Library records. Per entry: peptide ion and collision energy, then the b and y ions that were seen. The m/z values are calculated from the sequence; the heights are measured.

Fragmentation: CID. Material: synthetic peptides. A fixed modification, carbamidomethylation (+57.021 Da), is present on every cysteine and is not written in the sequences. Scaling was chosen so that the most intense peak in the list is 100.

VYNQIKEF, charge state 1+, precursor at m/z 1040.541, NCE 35
377.182	3	b(3)
423.224	13	y(3)
505.241	20	b(4)
536.308	6	y(4)
618.325	45	b(5)
664.366	2	y(5)
746.420	8	b(6)
778.409	12	y(6)
875.462	100	b(7)
941.473	2	y(7)

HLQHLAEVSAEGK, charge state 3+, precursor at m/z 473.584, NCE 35
147.113	1	y(1)
204.134	30	y(2)
246.127	1	y(5)^2
251.150	13	b(2)
258.638	34	b(4)^2
295.661	2	y(6)^2
315.180	98	b(5)^2
333.177	4	y(3)
350.698	58	b(6)^2
379.209	6	b(3)
395.701	2	y(8)^2
404.214	11	y(4)
415.219	97	b(7)^2
452.243	17	y(9)^2
464.754	28	b(8)^2
491.246	43	y(5)
508.270	13	b(9)^2
516.268	100	b(4)
520.772	6	y(10)^2
543.788	8	b(10)^2
584.801	8	y(11)^2
590.314	39	y(6)
608.309	61	b(11)^2
629.352	9	b(5)
636.820	7	b(12)^2
641.344	22	y(12)^2
700.389	6	b(6)
719.357	68	y(7)
790.394	86	y(8)
829.432	8	b(7)
903.478	7	y(9)
928.500	5	b(8)

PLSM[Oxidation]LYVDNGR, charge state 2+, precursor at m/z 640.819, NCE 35
211.144	14	b(2)
232.140	6	y(2)
280.643	6	y(5)^2
298.176	14	b(3)
346.183	63	y(3)
362.175	6	y(6)^2
418.717	2	y(7)^2
445.212	18	b(4)
461.210	55	y(4)
492.234	6	y(8)^2
535.750	12	y(9)^2
558.296	39	b(5)
560.279	69	y(5)
592.292	22	y(10)^2
721.359	20	b(6)
723.342	100	y(6)
820.427	24	b(7)
836.426	51	y(7)
935.454	41	b(8)
983.461	20	y(8)
1049.497	4	b(9)
1070.494	88	y(9)
1106.519	6	b(10)
1183.578	6	y(10)

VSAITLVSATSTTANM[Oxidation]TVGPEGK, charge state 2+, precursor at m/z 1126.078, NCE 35
430.230	15	y(4)
472.277	2	b(5)
487.251	100	y(5)
585.361	9	b(6)
586.320	18	y(6)
654.809	1	y(13)^2
684.429	14	b(7)
687.367	22	y(7)
771.461	4	b(8)
834.403	14	y(8)
842.498	9	b(9)
890.443	2	y(18)^2
943.546	14	b(10)
948.445	58	y(9)
997.509	5	y(20)^2
1019.483	46	y(10)
1030.578	6	b(11)
1033.028	3	y(21)^2
1076.544	6	y(22)^2
1120.530	1	y(11)
1131.626	1	b(12)
1221.578	33	y(12)
1232.673	3	b(13)
1303.710	12	b(14)
1308.610	39	y(13)
1409.658	37	y(14)
1417.753	5	b(15)
1480.695	13	y(15)
1564.789	11	b(16)
1567.727	40	y(16)
1665.836	11	b(17)
1666.795	18	y(17)
1764.905	54	b(18)
1779.879	2	y(18)
1821.926	14	b(19)